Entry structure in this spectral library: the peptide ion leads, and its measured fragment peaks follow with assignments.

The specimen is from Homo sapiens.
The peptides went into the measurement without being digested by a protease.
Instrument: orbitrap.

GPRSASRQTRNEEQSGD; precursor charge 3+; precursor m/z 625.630
-----
1) m_z 129.102 intensity 12
2) m_z 134.045 intensity 71 assignment y1+
3) m_z 145.061 intensity 47
4) m_z 173.056 intensity 14 assignment y2-H2O+
5) m_z 191.067 intensity 95 assignment y2+
6) m_z 214.775 intensity 11
7) m_z 260.087 intensity 14 assignment y3-H2O+
8) m_z 278.099 intensity 46 assignment y3+
9) m_z 294.156 intensity 12 assignment b3-NH3+
10) m_z 342.699 intensity 13
11) m_z 372.211 intensity 16
12) m_z 388.145 intensity 15 assignment y4-H2O+
13) m_z 406.160 intensity 13 assignment y4+
14) m_z 419.118 intensity 55
15) m_z 420.725 intensity 15 assignment b8++
16) m_z 438.236 intensity 36
17) m_z 441.893 intensity 15
18) m_z 447.567 intensity 58
19) m_z 471.249 intensity 13 assignment b9++
20) m_z 473.220 intensity 11
21) m_z 475.571 intensity 13
22) m_z 484.904 intensity 33
23) m_z 490.579 intensity 144
24) m_z 518.258 intensity 31
25) m_z 523.936 intensity 46
26) m_z 524.263 intensity 16
27) m_z 527.590 intensity 36
28) m_z 528.286 intensity 21 assignment a6+
29) m_z 533.265 intensity 134
30) m_z 540.788 intensity 32 assignment b10-NH3++
31) m_z 541.591 intensity 15
32) m_z 547.273 intensity 14
33) m_z 549.300 intensity 23 assignment b10++
34) m_z 550.599 intensity 32
35) m_z 552.269 intensity 13
36) m_z 552.945 intensity 70
37) m_z 556.276 intensity 29 assignment b6+
38) m_z 556.600 intensity 32
39) m_z 562.278 intensity 66
40) m_z 571.952 intensity 37
41) m_z 575.282 intensity 21
42) m_z 581.284 intensity 152
43) m_z 587.288 intensity 273
44) m_z 597.810 intensity 53 assignment b11-NH3++
45) m_z 606.318 intensity 29 assignment b11++
46) m_z 606.629 intensity 16
47) m_z 608.276 intensity 18
48) m_z 609.946 intensity 17
49) m_z 615.623 intensity 27
50) m_z 648.335 intensity 30
51) m_z 653.819 intensity 21
52) m_z 662.330 intensity 112 assignment b12-NH3++
53) m_z 670.843 intensity 25 assignment b12++
54) m_z 703.825 intensity 10 assignment y12++
55) m_z 704.339 intensity 12
56) m_z 712.385 intensity 80 assignment b7+
57) m_z 712.855 intensity 50
58) m_z 713.369 intensity 14
59) m_z 714.353 intensity 16
60) m_z 718.340 intensity 11
61) m_z 726.369 intensity 16 assignment b13-H2O++
62) m_z 726.853 intensity 282 assignment b13-NH3++
63) m_z 735.367 intensity 65 assignment b13++
64) m_z 776.886 intensity 63
65) m_z 777.374 intensity 20
66) m_z 782.366 intensity 10
67) m_z 782.855 intensity 107 assignment y14++
68) m_z 790.881 intensity 242 assignment b14-NH3++
69) m_z 799.395 intensity 19 assignment b14++
70) m_z 803.387 intensity 10
71) m_z 811.892 intensity 18
72) m_z 816.883 intensity 15
73) m_z 819.385 intensity 17
74) m_z 820.398 intensity 60
75) m_z 834.400 intensity 92 assignment b15-NH3++
76) m_z 839.896 intensity 11
77) m_z 852.389 intensity 24 assignment y15-NH3++
78) m_z 854.397 intensity 21
79) m_z 862.908 intensity 27 assignment b16-NH3++
80) m_z 1035.438 intensity 12 assignment y9+
81) m_z 1061.135 intensity 10
82) m_z 1163.494 intensity 29 assignment y10+
83) m_z 1434.670 intensity 29
84) m_z 1441.725 intensity 88
85) m_z 1546.669 intensity 40 assignment y14-H2O+
86) m_z 1562.722 intensity 41
87) m_z 1649.748 intensity 75
88) m_z 1812.836 intensity 45
89) m_z 1829.854 intensity 216
90) m_z 1838.839 intensity 175
91) m_z 1856.849 intensity 999
-----
Confidence in the match: confident

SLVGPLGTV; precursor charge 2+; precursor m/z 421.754
-----
1) m_z 60.045 intensity 13 assignment a1+
2) m_z 70.066 intensity 189 assignment imm(P)
3) m_z 72.082 intensity 417 assignment imm(V)
4) m_z 74.061 intensity 143 assignment imm(T)
5) m_z 84.045 intensity 11
6) m_z 84.081 intensity 13
7) m_z 86.097 intensity 446 assignment imm(L/I)
8) m_z 87.056 intensity 28
9) m_z 89.060 intensity 24
10) m_z 102.056 intensity 12
11) m_z 113.072 intensity 16
12) m_z 115.088 intensity 23
13) m_z 118.087 intensity 269 assignment y1+
14) m_z 120.082 intensity 20
15) m_z 126.056 intensity 14
16) m_z 127.087 intensity 41 assignment internal GP-CO
17) m_z 128.107 intensity 13
18) m_z 131.081 intensity 43 assignment internal GT-CO
19) m_z 133.086 intensity 12
20) m_z 136.076 intensity 12
21) m_z 141.066 intensity 15 assignment internal GT-H2O
22) m_z 155.082 intensity 86 assignment internal GP
23) m_z 155.118 intensity 11
24) m_z 157.134 intensity 10
25) m_z 159.077 intensity 70 assignment internal GT
26) m_z 167.118 intensity 32
27) m_z 172.108 intensity 16
28) m_z 173.129 intensity 999 assignment a2+
29) m_z 183.150 intensity 113 assignment internal PL-CO
30) m_z 185.165 intensity 14 assignment internal LV-CO
31) m_z 195.113 intensity 44
32) m_z 199.181 intensity 46
33) m_z 201.124 intensity 358 assignment b2+
34) m_z 211.145 intensity 144 assignment internal PL
35) m_z 212.104 intensity 13
36) m_z 213.159 intensity 11 assignment internal LV
37) m_z 213.726 intensity 12
38) m_z 214.645 intensity 11
39) m_z 214.667 intensity 15
40) m_z 219.135 intensity 81 assignment y2+
41) m_z 227.177 intensity 30
42) m_z 240.135 intensity 18
43) m_z 240.171 intensity 26
44) m_z 250.157 intensity 16
45) m_z 254.151 intensity 81 assignment internal VGP
46) m_z 255.172 intensity 14
47) m_z 257.197 intensity 18
48) m_z 258.146 intensity 160 assignment y3-H2O+
49) m_z 268.166 intensity 98 assignment internal GPL
50) m_z 272.107 intensity 14
51) m_z 282.182 intensity 13 assignment b3-H2O+
52) m_z 285.194 intensity 18
53) m_z 297.194 intensity 11
54) m_z 300.194 intensity 21 assignment b3+
55) m_z 307.212 intensity 13
56) m_z 308.197 intensity 276
57) m_z 320.654 intensity 12
58) m_z 322.213 intensity 18
59) m_z 324.231 intensity 30
60) m_z 325.189 intensity 34 assignment internal GPLG
61) m_z 329.218 intensity 11 assignment a4+
62) m_z 339.204 intensity 17 assignment b4-H2O+
63) m_z 339.241 intensity 92
64) m_z 351.203 intensity 43
65) m_z 355.200 intensity 11
66) m_z 357.214 intensity 27 assignment b4+
67) m_z 367.237 intensity 41 assignment internal LVGP
68) m_z 369.216 intensity 25 assignment internal PLGT
69) m_z 371.232 intensity 16 assignment y4-H2O+
70) m_z 380.231 intensity 23
71) m_z 381.215 intensity 24
72) m_z 393.286 intensity 140
73) m_z 396.263 intensity 31
74) m_z 398.241 intensity 11
75) m_z 399.795 intensity 11
76) m_z 401.153 intensity 19
77) m_z 405.946 intensity 21
78) m_z 407.924 intensity 87
79) m_z 408.224 intensity 49
80) m_z 423.959 intensity 19
81) m_z 424.259 intensity 19
82) m_z 426.235 intensity 22
83) m_z 436.259 intensity 14 assignment b5-H2O+
84) m_z 439.843 intensity 36
85) m_z 454.268 intensity 17 assignment b5+
86) m_z 462.274 intensity 19
87) m_z 468.284 intensity 112 assignment y5-H2O+
88) m_z 479.299 intensity 45
89) m_z 486.295 intensity 19 assignment y5+
90) m_z 489.283 intensity 13
91) m_z 497.315 intensity 16
92) m_z 507.292 intensity 68
93) m_z 525.303 intensity 128 assignment y6-H2O+
94) m_z 539.355 intensity 12
95) m_z 543.313 intensity 22 assignment y6+
96) m_z 606.366 intensity 19 assignment b7-H2O+
97) m_z 624.373 intensity 28 assignment b7+
-----
Confidence in the match: confident

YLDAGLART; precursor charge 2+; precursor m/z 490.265
-----
1) m_z 70.065 intensity 75
2) m_z 72.082 intensity 63
3) m_z 74.061 intensity 10 assignment imm(T)
4) m_z 84.045 intensity 20
5) m_z 84.081 intensity 71
6) m_z 86.097 intensity 322 assignment imm(L/I)
7) m_z 89.061 intensity 13
8) m_z 91.055 intensity 24
9) m_z 104.054 intensity 146
10) m_z 106.049 intensity 15
11) m_z 110.072 intensity 21
12) m_z 115.087 intensity 11
13) m_z 118.087 intensity 26
14) m_z 119.050 intensity 20
15) m_z 120.081 intensity 46
16) m_z 122.082 intensity 11
17) m_z 129.103 intensity 97
18) m_z 133.086 intensity 14
19) m_z 136.076 intensity 999 assignment imm(Y)
20) m_z 143.118 intensity 218 assignment internal GL-CO
21) m_z 147.045 intensity 12
22) m_z 157.134 intensity 39 assignment internal LA-CO
23) m_z 159.077 intensity 10 assignment internal DA-CO
24) m_z 171.114 intensity 59 assignment internal GL
25) m_z 175.091 intensity 19
26) m_z 181.097 intensity 14
27) m_z 185.129 intensity 24 assignment internal LA
28) m_z 185.166 intensity 11
29) m_z 187.072 intensity 11 assignment internal DA
30) m_z 201.124 intensity 16 assignment internal LD-CO
31) m_z 203.086 intensity 16
32) m_z 211.118 intensity 14
33) m_z 212.967 intensity 10
34) m_z 212.986 intensity 13
35) m_z 213.276 intensity 34
36) m_z 229.120 intensity 22 assignment internal LD
37) m_z 242.150 intensity 14 assignment internal AGL
38) m_z 244.094 intensity 32 assignment internal DAG
39) m_z 246.100 intensity 22
40) m_z 246.181 intensity 39
41) m_z 249.160 intensity 686 assignment a2+
42) m_z 257.132 intensity 11
43) m_z 259.141 intensity 14
44) m_z 276.168 intensity 13 assignment y2+
45) m_z 277.156 intensity 104 assignment b2+
46) m_z 309.193 intensity 15
47) m_z 318.112 intensity 16
48) m_z 329.182 intensity 18
49) m_z 330.178 intensity 10 assignment y3-NH3+
50) m_z 347.205 intensity 42 assignment y3+
51) m_z 357.178 intensity 19 assignment internal LDAG
52) m_z 373.190 intensity 52
53) m_z 392.183 intensity 91 assignment b3+
54) m_z 393.214 intensity 17
55) m_z 393.249 intensity 10
56) m_z 416.264 intensity 29
57) m_z 419.999 intensity 19
58) m_z 426.275 intensity 49
59) m_z 428.215 intensity 15
60) m_z 460.292 intensity 29 assignment y4+
61) m_z 469.293 intensity 14
62) m_z 472.290 intensity 18
63) m_z 487.301 intensity 37
64) m_z 500.288 intensity 10 assignment y5-NH3+
65) m_z 517.311 intensity 181 assignment y5+
66) m_z 541.296 intensity 11
67) m_z 584.316 intensity 30
68) m_z 588.351 intensity 406 assignment y6+
69) m_z 602.327 intensity 65
70) m_z 606.310 intensity 13
71) m_z 613.347 intensity 12
72) m_z 677.340 intensity 20
73) m_z 685.363 intensity 21 assignment y7-H2O+
74) m_z 686.352 intensity 19 assignment b7-H2O+
75) m_z 703.375 intensity 679 assignment y7+
76) m_z 704.423 intensity 10
77) m_z 802.964 intensity 20
78) m_z 816.462 intensity 67 assignment y8+
79) m_z 983.532 intensity 77
-----
Confidence in the match: confident

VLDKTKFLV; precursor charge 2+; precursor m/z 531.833
-----
1) m_z 74.060 intensity 74 assignment imm(T)
2) m_z 84.045 intensity 161
3) m_z 84.081 intensity 500 assignment imm(K-NH3)
4) m_z 86.097 intensity 999 assignment imm(L/I)
5) m_z 99.093 intensity 90
6) m_z 102.056 intensity 59
7) m_z 110.072 intensity 114
8) m_z 118.087 intensity 336 assignment y1+
9) m_z 120.082 intensity 980 assignment imm(F)
10) m_z 132.102 intensity 56
11) m_z 136.076 intensity 655
12) m_z 143.118 intensity 121
13) m_z 144.102 intensity 87
14) m_z 157.134 intensity 36
15) m_z 159.113 intensity 51
16) m_z 165.103 intensity 71
17) m_z 166.087 intensity 36
18) m_z 173.129 intensity 84
19) m_z 185.116 intensity 48
20) m_z 185.166 intensity 750 assignment a2+
21) m_z 187.108 intensity 190
22) m_z 187.144 intensity 240
23) m_z 199.182 intensity 34
24) m_z 201.123 intensity 145
25) m_z 205.119 intensity 138
26) m_z 212.141 intensity 39
27) m_z 213.160 intensity 158 assignment b2+
28) m_z 213.316 intensity 38
29) m_z 215.140 intensity 59
30) m_z 223.108 intensity 46
31) m_z 226.119 intensity 61
32) m_z 229.119 intensity 39
33) m_z 230.150 intensity 91
34) m_z 231.114 intensity 33
35) m_z 231.172 intensity 120 assignment y2+
36) m_z 233.113 intensity 104
37) m_z 233.167 intensity 82
38) m_z 237.124 intensity 142
39) m_z 239.113 intensity 76
40) m_z 244.130 intensity 122
41) m_z 249.161 intensity 29
42) m_z 251.103 intensity 29
43) m_z 253.166 intensity 87
44) m_z 255.182 intensity 222
45) m_z 257.198 intensity 581
46) m_z 261.159 intensity 49
47) m_z 261.229 intensity 34
48) m_z 279.098 intensity 49
49) m_z 334.622 intensity 30
50) m_z 345.178 intensity 41 assignment internal DKT
51) m_z 353.219 intensity 43
52) m_z 357.214 intensity 34 assignment internal LDK
53) m_z 368.242 intensity 49 assignment y6++
54) m_z 375.135 intensity 37
55) m_z 377.219 intensity 34 assignment internal TKF
56) m_z 385.150 intensity 51
57) m_z 394.158 intensity 71
58) m_z 402.753 intensity 38
59) m_z 409.760 intensity 53
60) m_z 423.760 intensity 40
61) m_z 425.757 intensity 88 assignment y7++
62) m_z 434.150 intensity 40
63) m_z 453.247 intensity 40
64) m_z 459.296 intensity 124
65) m_z 473.283 intensity 121
66) m_z 479.156 intensity 30
67) m_z 482.298 intensity 205 assignment y8++
68) m_z 490.302 intensity 53 assignment internal TKFL
69) m_z 493.163 intensity 40
70) m_z 506.336 intensity 68 assignment y4+
71) m_z 536.283 intensity 52
72) m_z 538.185 intensity 48
73) m_z 540.141 intensity 33
74) m_z 554.295 intensity 59
75) m_z 557.332 intensity 38 assignment b5+
76) m_z 563.193 intensity 110
77) m_z 582.236 intensity 165
78) m_z 586.357 intensity 46
79) m_z 602.330 intensity 83
80) m_z 605.333 intensity 29
81) m_z 607.385 intensity 90 assignment y5+
82) m_z 618.397 intensity 46
83) m_z 620.338 intensity 93
84) m_z 649.363 intensity 62
85) m_z 667.232 intensity 239
86) m_z 667.379 intensity 70
87) m_z 687.206 intensity 41
88) m_z 705.429 intensity 45
89) m_z 715.416 intensity 80
90) m_z 731.335 intensity 58
91) m_z 733.428 intensity 323
92) m_z 735.478 intensity 94 assignment y6+
93) m_z 814.313 intensity 76
94) m_z 814.481 intensity 57 assignment b7-H2O+
95) m_z 817.318 intensity 33
96) m_z 832.500 intensity 170 assignment b7+
97) m_z 846.511 intensity 133
98) m_z 850.507 intensity 199 assignment y7+
99) m_z 891.314 intensity 32
100) m_z 1077.383 intensity 105
-----
Confidence in the match: confident

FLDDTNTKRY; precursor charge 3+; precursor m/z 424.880
-----
1) m_z 88.040 intensity 15 assignment imm(D)
2) m_z 110.072 intensity 51
3) m_z 120.007 intensity 11
4) m_z 120.081 intensity 999 assignment imm(F)
5) m_z 126.067 intensity 13
6) m_z 129.103 intensity 87
7) m_z 136.076 intensity 95 assignment imm(Y)
8) m_z 157.061 intensity 22
9) m_z 157.134 intensity 14
10) m_z 165.056 intensity 27
11) m_z 169.032 intensity 12
12) m_z 171.078 intensity 20
13) m_z 173.130 intensity 14
14) m_z 175.072 intensity 17
15) m_z 182.082 intensity 27 assignment y1+
16) m_z 183.114 intensity 20
17) m_z 185.057 intensity 51
18) m_z 187.108 intensity 15
19) m_z 189.087 intensity 12 assignment internal DT-CO
20) m_z 197.130 intensity 11
21) m_z 201.124 intensity 24 assignment internal LD-CO
22) m_z 203.067 intensity 51 assignment internal DD-CO
23) m_z 205.102 intensity 37
24) m_z 207.113 intensity 16
25) m_z 212.742 intensity 40
26) m_z 216.099 intensity 19 assignment internal TN
27) m_z 217.083 intensity 13 assignment internal DT
28) m_z 229.119 intensity 27 assignment internal LD
29) m_z 231.062 intensity 55 assignment internal DD
30) m_z 233.166 intensity 173 assignment a2+
31) m_z 251.151 intensity 11
32) m_z 261.160 intensity 12 assignment b2+
33) m_z 286.103 intensity 12
34) m_z 303.214 intensity 10
35) m_z 310.177 intensity 22
36) m_z 314.099 intensity 16 assignment internal DDT-H2O
37) m_z 332.112 intensity 24 assignment internal DDT
38) m_z 332.675 intensity 19 assignment y5-NH3++
39) m_z 338.184 intensity 42 assignment y2+
40) m_z 341.188 intensity 22 assignment y5++
41) m_z 344.147 intensity 17 assignment internal LDD
42) m_z 367.693 intensity 12
43) m_z 374.195 intensity 16
44) m_z 382.708 intensity 31 assignment y6-H2O++
45) m_z 383.200 intensity 14 assignment y6-NH3++
46) m_z 392.875 intensity 15
47) m_z 406.924 intensity 133
48) m_z 408.903 intensity 426
49) m_z 410.882 intensity 224
50) m_z 426.913 intensity 39
51) m_z 428.893 intensity 26
52) m_z 449.225 intensity 92 assignment y7++
53) m_z 466.280 intensity 47 assignment y3+
54) m_z 481.751 intensity 20
55) m_z 489.224 intensity 23
56) m_z 506.740 intensity 198 assignment y8++
57) m_z 518.303 intensity 12
58) m_z 538.162 intensity 41
59) m_z 554.276 intensity 10 assignment y9-H2O++
60) m_z 561.278 intensity 15
61) m_z 563.281 intensity 68 assignment y9++
62) m_z 567.327 intensity 84 assignment y4+
63) m_z 619.354 intensity 11
64) m_z 622.308 intensity 12
65) m_z 663.219 intensity 18
66) m_z 664.343 intensity 32 assignment y5-NH3+
67) m_z 681.370 intensity 94 assignment y5+
68) m_z 765.395 intensity 17 assignment y6-NH3+
69) m_z 782.419 intensity 251 assignment y6+
70) m_z 813.389 intensity 22
71) m_z 831.395 intensity 54
72) m_z 849.401 intensity 13
73) m_z 879.433 intensity 58 assignment y7-H2O+
74) m_z 897.453 intensity 58 assignment y7+
75) m_z 923.444 intensity 12
76) m_z 994.460 intensity 82 assignment y8-H2O+
77) m_z 995.448 intensity 13 assignment y8-NH3+
78) m_z 1012.468 intensity 50 assignment y8+
-----
Confidence in the match: confident